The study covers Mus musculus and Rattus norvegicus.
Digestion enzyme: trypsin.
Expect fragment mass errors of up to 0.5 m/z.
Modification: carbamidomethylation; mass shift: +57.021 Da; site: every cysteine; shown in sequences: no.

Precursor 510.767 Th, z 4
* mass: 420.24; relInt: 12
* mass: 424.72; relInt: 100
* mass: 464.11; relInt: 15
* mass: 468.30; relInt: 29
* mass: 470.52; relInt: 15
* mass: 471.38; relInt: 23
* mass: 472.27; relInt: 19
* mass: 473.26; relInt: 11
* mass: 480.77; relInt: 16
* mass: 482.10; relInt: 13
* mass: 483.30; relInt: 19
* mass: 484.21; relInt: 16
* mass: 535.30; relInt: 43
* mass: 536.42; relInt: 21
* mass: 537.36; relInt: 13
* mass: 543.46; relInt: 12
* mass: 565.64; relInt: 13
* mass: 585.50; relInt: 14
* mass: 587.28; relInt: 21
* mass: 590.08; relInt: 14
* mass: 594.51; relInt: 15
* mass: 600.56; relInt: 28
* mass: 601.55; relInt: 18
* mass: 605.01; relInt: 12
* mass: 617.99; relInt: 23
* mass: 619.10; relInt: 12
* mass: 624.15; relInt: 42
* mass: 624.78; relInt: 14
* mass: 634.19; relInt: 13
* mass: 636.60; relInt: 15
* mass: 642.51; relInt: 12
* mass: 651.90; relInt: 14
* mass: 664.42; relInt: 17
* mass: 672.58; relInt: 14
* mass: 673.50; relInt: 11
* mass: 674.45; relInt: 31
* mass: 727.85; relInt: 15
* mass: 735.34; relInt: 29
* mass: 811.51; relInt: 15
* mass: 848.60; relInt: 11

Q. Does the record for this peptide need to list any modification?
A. No, there is none to report.

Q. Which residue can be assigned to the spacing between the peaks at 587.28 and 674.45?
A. The separation is 87.17, consistent with serine (S) at residue mass 87.03.

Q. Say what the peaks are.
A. 587.28 -> y5+, 594.51 -> y10++, 624.15 -> y16+++, 674.45 -> y6+, 811.51 -> y7+

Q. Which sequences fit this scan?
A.
1. GLAHLHSHNYVHSDLALR 99%

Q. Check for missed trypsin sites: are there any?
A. Missed cleavages: none.